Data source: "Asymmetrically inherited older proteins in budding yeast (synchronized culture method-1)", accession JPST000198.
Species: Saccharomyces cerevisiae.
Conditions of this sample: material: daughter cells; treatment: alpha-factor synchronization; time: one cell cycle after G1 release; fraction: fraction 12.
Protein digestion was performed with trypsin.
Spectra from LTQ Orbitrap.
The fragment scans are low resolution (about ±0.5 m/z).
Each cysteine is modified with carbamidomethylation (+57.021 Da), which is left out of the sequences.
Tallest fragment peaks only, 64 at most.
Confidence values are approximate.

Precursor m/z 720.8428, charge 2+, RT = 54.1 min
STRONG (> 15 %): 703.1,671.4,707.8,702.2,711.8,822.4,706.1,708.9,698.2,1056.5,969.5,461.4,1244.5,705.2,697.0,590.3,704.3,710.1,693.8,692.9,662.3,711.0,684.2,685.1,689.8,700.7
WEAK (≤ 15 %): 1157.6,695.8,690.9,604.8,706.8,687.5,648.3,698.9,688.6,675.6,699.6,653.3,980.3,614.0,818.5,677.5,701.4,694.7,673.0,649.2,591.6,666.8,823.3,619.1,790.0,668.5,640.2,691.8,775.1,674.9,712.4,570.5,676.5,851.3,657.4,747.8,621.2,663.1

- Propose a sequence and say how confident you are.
  VPSTSFTMEGTQR
Reliability: 99%

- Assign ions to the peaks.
  y12 2+ 671.4; p-H2O 2+ 711.8; y7 822.4; y9 1056.5; y8 969.5; y4 461.4; y11 1244.5; y5 590.3; y6-NH3 704.3; y10 1157.6; y7 M+1 823.3

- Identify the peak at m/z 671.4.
  The ion observed at m/z 671.4 is y12 2+. It represents the last 12 residues (PSTSFTMEGTQR), charge 2+.